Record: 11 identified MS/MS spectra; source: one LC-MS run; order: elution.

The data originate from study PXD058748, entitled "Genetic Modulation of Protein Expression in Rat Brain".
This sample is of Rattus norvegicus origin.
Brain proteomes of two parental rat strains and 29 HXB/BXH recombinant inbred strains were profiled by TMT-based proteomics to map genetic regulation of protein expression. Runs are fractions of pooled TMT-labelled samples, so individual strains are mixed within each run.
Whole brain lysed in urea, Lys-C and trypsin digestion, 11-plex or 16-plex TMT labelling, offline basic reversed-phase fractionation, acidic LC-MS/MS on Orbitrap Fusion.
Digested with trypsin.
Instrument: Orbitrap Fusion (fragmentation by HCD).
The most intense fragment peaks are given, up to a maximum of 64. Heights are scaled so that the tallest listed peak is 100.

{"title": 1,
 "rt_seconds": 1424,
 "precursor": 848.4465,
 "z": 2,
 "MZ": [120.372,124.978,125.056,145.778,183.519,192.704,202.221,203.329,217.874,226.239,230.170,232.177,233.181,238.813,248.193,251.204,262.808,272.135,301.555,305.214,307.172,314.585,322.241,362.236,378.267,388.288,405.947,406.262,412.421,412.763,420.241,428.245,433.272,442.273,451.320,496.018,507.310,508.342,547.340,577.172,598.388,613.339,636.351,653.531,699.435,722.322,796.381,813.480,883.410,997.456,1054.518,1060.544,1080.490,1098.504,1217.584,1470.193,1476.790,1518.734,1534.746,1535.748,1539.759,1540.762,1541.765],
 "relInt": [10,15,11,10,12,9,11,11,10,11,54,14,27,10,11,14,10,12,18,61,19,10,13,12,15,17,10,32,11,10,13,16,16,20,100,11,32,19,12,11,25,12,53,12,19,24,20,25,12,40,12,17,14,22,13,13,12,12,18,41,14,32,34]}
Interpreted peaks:
  451.32 y1
  598.39 y2
  699.44 y3
  813.48 y4
  1060.54 y6
  406.26 b1
  507.31 b2
  636.35 b3
  796.38 b4
  883.41 b5
  997.46 b6
  1098.50 b7
  1080.49 b7-H2O
  378.27 a1
  305.21 tag ion
Suggested sequence: (tmtpro)-TTEC(cam)SNTFK(tmtpro) - very strong
PTMs: a TMTpro tag on the N-terminus, carbamidomethylation on C4 and a TMTpro tag on K9
Explained intensity: 39%
Neutral mass: 1694.878 Da

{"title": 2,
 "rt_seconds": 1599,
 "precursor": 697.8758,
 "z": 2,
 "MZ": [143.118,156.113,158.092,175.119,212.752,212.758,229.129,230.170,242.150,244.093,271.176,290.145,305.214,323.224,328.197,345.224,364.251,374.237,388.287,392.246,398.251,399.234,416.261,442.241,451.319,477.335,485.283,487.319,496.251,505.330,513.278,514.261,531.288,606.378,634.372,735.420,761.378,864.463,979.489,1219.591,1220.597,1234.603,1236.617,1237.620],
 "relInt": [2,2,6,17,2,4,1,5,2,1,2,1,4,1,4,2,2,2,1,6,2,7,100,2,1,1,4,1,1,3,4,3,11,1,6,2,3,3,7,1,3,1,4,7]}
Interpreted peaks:
  175.12 y1
  290.15 y2
  531.29 y4
  761.38 y6
  392.25 b1
  505.33 b2
  634.37 b3
  735.42 b4
  864.46 b5
  158.09 y1-NH3
  513.28 y4-H2O
  514.26 y4-NH3
  487.32 b2-H2O
  364.25 a1
  477.34 a2
  606.38 a3
  305.21 tag ion
Suggested sequence: (tmtpro)-SLETELQDR - very strong
PTMs: a TMTpro tag on the N-terminus
Explained intensity: 30%
Neutral mass: 1393.737 Da

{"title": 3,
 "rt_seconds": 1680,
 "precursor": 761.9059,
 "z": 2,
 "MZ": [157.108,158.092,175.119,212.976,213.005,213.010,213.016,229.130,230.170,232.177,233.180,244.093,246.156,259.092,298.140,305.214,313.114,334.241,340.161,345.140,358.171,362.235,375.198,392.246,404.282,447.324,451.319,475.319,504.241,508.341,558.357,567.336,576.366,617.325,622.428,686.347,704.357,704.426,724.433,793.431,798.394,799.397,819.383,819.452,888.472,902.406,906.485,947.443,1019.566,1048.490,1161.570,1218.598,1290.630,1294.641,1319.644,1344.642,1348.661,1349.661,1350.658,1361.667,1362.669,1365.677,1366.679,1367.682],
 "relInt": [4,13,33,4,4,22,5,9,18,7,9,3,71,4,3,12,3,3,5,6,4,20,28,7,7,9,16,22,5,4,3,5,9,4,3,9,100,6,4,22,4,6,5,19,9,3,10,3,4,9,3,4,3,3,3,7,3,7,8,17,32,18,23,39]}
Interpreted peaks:
  175.12 y1
  246.16 y2
  375.20 y3
  504.24 y4
  617.33 y5
  704.36 y6
  819.38 y7
  947.44 y8
  1048.49 y9
  1161.57 y10
  362.24 b1
  475.32 b2
  576.37 b3
  704.43 b4
  819.45 b5
  906.49 b6
  1019.57 b7
  157.11 y1-H2O
  158.09 y1-NH3
  229.13 y2-NH3
  358.17 y3-NH3
  686.35 y6-H2O
  558.36 b3-H2O
  888.47 b6-H2O
  334.24 a1
  447.32 a2
  244.09 internal-QD
  259.09 internal-EE
  345.14 internal-TQD
  305.21 tag ion
Suggested sequence: (tmtpro)-GITQDSIEEAR - very strong
PTMs: a TMTpro tag on the N-terminus
Explained intensity: 58%
Neutral mass: 1521.797 Da

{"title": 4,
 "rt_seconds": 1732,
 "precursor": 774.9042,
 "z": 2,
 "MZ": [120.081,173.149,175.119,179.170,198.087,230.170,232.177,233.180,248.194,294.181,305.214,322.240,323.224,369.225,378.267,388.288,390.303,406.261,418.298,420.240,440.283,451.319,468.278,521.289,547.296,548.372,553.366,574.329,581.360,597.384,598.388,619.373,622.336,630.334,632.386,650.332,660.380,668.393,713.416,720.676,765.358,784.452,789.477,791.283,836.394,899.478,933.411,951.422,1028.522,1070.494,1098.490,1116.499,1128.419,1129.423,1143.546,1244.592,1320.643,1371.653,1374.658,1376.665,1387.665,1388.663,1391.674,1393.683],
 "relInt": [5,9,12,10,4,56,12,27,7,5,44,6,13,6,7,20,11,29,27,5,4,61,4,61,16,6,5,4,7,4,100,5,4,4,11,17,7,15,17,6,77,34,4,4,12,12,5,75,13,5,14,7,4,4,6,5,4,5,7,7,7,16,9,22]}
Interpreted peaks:
  451.32 y1
  598.39 y2
  713.42 y3
  784.45 y4
  899.48 y5
  1028.52 y6
  1143.55 y7
  406.26 b1
  521.29 b2
  650.33 b3
  765.36 b4
  836.39 b5
  951.42 b6
  1098.49 b7
  581.36 y2-NH3
  933.41 b6-H2O
  378.27 a1
  622.34 a3
  1070.49 a7
  120.08 immonium F
  305.21 tag ion
Suggested sequence: (tmtpro)-TDEDADFK(tmtpro) - very strong
PTMs: a TMTpro tag on the N-terminus and a TMTpro tag on K8
Explained intensity: 59%
Neutral mass: 1547.794 Da

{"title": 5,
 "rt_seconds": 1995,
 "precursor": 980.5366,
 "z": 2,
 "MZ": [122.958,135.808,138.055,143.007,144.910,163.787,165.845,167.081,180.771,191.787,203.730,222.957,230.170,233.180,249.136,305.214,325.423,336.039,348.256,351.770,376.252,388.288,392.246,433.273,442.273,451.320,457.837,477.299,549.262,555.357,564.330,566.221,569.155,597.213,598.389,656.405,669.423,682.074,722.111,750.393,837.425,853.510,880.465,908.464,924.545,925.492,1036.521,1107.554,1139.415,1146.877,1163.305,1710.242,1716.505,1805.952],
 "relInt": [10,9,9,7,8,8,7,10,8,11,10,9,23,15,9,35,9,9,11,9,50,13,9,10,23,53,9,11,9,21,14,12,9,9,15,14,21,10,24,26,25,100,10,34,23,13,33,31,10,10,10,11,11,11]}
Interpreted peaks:
  451.32 y1
  598.39 y2
  669.42 y3
  853.51 y5
  924.55 y6
  376.25 b1
  477.30 b2
  564.33 b3
  750.39 b5
  837.43 b6
  908.46 b7
  1036.52 b8
  1107.55 b9
  348.26 a1
  880.47 a7
  305.21 tag ion
Suggested sequence: (tmtpro)-ATSGESAQAPSAFK(tmtpro) - very strong
PTMs: a TMTpro tag on the N-terminus and a TMTpro tag on K14
Explained intensity: 53%
Neutral mass: 1959.059 Da

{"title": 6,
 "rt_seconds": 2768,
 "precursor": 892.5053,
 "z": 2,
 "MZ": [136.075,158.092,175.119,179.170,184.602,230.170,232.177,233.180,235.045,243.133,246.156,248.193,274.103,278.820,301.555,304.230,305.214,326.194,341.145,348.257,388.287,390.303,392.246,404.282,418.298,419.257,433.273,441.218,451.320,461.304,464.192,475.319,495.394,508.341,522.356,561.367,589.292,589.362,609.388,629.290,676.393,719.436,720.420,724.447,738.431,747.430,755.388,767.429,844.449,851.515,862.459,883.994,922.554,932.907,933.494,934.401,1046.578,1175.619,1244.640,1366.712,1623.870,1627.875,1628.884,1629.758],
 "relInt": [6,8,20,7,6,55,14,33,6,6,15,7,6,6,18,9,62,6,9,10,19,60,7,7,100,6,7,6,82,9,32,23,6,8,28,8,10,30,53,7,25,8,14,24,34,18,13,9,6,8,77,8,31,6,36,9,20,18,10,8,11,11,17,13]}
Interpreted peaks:
  451.32 y1
  522.36 y2
  609.39 y3
  738.43 y4
  851.52 y5
  922.55 y6
  1366.71 y11
  418.30 b1
  475.32 b2
  589.36 b3
  676.39 b4
  747.43 b5
  862.46 b6
  933.49 b7
  1046.58 b8
  1175.62 b9
  720.42 y4-H2O
  844.45 b6-H2O
  1244.64 b10-H2O
  390.30 a1
  561.37 a3
  719.44 a5
  883.99 prec-NH3^2+
  243.13 internal-LE
  274.10 internal-SAD
  305.21 tag ion
Suggested sequence: (tmtpro)-LGNSADALESAK(tmtpro) - very strong
PTMs: a TMTpro tag on the N-terminus and a TMTpro tag on K12
Explained intensity: 62%
Neutral mass: 1782.996 Da

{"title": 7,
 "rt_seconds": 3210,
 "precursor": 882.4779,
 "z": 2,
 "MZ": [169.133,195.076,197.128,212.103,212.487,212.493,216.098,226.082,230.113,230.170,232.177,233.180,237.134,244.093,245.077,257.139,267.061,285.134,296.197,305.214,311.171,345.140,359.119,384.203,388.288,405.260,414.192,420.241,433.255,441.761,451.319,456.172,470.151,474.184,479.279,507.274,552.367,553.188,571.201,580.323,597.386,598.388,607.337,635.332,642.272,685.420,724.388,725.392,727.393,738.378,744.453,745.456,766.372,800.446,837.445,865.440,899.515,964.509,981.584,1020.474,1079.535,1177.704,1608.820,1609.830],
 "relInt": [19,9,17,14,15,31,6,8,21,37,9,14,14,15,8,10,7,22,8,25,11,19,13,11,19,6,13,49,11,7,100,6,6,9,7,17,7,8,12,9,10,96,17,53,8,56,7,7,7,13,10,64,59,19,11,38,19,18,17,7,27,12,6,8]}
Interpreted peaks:
  451.32 y1
  598.39 y2
  685.42 y3
  800.45 y4
  899.52 y5
  420.24 b1
  507.27 b2
  635.33 b3
  766.37 b4
  865.44 b5
  964.51 b6
  1079.54 b7
  479.28 a2
  607.34 a3
  738.38 a4
  837.45 a5
  216.10 internal-SQ
  305.21 tag ion
Suggested sequence: (tmtpro)-DSQMVVDSFK(tmtpro) - very strong
PTMs: a TMTpro tag on the N-terminus and a TMTpro tag on K10
Explained intensity: 51%
Neutral mass: 1762.941 Da

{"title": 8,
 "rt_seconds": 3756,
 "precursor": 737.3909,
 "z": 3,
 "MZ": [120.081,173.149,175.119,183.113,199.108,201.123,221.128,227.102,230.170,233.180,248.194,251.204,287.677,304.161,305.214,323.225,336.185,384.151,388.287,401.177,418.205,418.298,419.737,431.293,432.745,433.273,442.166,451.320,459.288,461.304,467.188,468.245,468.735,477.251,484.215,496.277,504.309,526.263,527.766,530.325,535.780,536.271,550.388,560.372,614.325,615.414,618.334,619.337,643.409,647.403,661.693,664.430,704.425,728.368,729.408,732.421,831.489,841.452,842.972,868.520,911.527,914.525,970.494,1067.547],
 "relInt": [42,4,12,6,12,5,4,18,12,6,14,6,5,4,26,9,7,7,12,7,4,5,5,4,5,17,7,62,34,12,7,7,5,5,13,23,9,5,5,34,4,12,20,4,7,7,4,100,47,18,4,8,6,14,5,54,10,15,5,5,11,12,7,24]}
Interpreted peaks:
  175.12 y1
  304.16 y2
  418.21 y3
  433.27 b1
  504.31 b2
  619.34 b3
  732.42 b4
  831.49 b5
  401.18 y3-NH3
  614.33 y5-CH4SO
  728.37 y6-CH4SO
  841.45 y7-CH4SO
  970.49 y8-CH4SO
  1067.55 y9-CH4SO
  914.53 b6-H2O
  704.43 a4
  120.08 immonium F
  305.21 tag ion
Suggested sequence: (tmtpro)-QADIVTFPEINLM(ox)NER - strong
PTMs: a TMTpro tag on the N-terminus and oxidation on M13
Explained intensity: 42%
Neutral mass: 2209.151 Da

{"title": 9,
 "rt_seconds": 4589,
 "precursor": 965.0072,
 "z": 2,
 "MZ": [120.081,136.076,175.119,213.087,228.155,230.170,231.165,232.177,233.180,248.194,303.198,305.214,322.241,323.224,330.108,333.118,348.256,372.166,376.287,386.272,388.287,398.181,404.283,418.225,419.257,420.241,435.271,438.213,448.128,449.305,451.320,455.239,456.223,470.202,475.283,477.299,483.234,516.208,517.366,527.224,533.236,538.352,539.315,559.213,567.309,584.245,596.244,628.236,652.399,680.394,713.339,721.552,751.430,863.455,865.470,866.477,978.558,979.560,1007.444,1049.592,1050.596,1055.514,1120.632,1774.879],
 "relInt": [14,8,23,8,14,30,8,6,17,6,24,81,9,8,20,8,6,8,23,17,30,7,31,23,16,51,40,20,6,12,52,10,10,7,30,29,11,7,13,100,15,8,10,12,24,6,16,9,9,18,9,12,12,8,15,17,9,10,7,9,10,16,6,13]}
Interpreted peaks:
  175.12 y1
  435.27 y3
  1055.51 y8
  404.28 b1
  517.37 b2
  376.29 a1
  120.08 immonium F
  305.21 tag ion
Suggested sequence: (tmtpro)-VLQNDEFTQDLFR - strong
PTMs: a TMTpro tag on the N-terminus
Explained intensity: 21%
Neutral mass: 1928.000 Da

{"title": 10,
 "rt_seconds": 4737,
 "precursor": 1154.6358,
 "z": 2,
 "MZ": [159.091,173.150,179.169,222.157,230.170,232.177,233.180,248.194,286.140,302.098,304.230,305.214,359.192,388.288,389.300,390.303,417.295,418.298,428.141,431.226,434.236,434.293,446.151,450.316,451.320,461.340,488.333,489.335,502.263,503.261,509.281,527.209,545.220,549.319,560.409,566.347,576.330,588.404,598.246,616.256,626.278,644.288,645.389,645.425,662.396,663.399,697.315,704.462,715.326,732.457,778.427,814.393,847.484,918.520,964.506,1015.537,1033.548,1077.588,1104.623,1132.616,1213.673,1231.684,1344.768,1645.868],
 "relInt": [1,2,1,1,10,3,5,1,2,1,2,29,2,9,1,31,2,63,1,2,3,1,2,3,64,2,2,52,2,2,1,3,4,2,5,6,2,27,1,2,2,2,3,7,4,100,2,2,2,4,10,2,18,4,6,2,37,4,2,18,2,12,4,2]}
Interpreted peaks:
  451.32 y1
  566.35 y2
  663.40 y3
  778.43 y4
  964.51 y5
  1077.59 y6
  418.30 b1
  489.34 b2
  588.40 b3
  645.43 b4
  732.46 b5
  847.48 b6
  918.52 b7
  1033.55 b8
  1132.62 b9
  1231.68 b10
  1344.77 b11
  1645.87 b13
  434.29 y1-NH3
  549.32 y2-NH3
  645.39 y3-H2O
  1015.54 b8-H2O
  1213.67 b10-H2O
  390.30 a1
  461.34 a2
  560.41 a3
  704.46 a5
  1104.62 a9
  286.14 internal-ADV
  302.10 internal-DAD
  159.09 immonium W
  305.21 tag ion
Suggested sequence: (tmtpro)-IAVGSDADVVIWDPDK(tmtpro) - very strong
PTMs: a TMTpro tag on the N-terminus and a TMTpro tag on K16
Explained intensity: 86%
Neutral mass: 2307.257 Da

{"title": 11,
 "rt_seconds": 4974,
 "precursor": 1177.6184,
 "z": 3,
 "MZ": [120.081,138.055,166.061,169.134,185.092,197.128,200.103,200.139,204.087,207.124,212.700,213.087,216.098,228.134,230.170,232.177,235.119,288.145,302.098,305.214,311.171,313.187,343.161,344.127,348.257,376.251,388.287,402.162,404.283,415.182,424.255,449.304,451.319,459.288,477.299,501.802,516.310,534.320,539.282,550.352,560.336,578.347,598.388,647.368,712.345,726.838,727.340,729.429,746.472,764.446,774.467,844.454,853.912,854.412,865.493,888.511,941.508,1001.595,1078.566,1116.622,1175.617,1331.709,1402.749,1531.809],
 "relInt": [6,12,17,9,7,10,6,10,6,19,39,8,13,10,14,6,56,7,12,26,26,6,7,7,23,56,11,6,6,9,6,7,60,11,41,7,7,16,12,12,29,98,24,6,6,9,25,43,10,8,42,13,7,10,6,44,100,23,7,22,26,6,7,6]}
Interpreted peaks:
  451.32 y1
  598.39 y2
  729.43 y3
  844.45 y4
  941.51 y5
  1078.57 y6
  1175.62 y7
  376.25 b1
  477.30 b2
  578.35 b3
  774.47 b5
  888.51 b6
  1001.60 b7
  1116.62 b8
  1331.71 b10
  1402.75 b11
  459.29 b2-H2O
  560.34 b3-H2O
  348.26 a1
  449.30 a2
  550.35 a3
  746.47 a5
  169.13 internal-PV-CO
  185.09 internal-PD-CO
  197.13 internal-PV
  200.10 internal-QA
  200.14 internal-NI-CO
  207.12 internal-PH-CO
  213.09 internal-PD
  216.10 internal-SQ
  228.13 internal-NI
  235.12 internal-PH
  302.10 internal-ADD
  311.17 internal-PVN
  313.19 internal-AQL
  343.16 internal-NID
  344.13 internal-PDM
  402.16 internal-DSQA
  415.18 internal-LADD
  424.26 internal-PVNI
  539.28 internal-PVNID
  120.08 immonium F
  305.21 tag ion
Suggested sequence: (tmtpro)-ATTPVNIDSQAQLADDILNAPHPDMFK(tmtpro) - very strong
PTMs: a TMTpro tag on the N-terminus and a TMTpro tag on K27
Explained intensity: 81%
Neutral mass: 3529.833 Da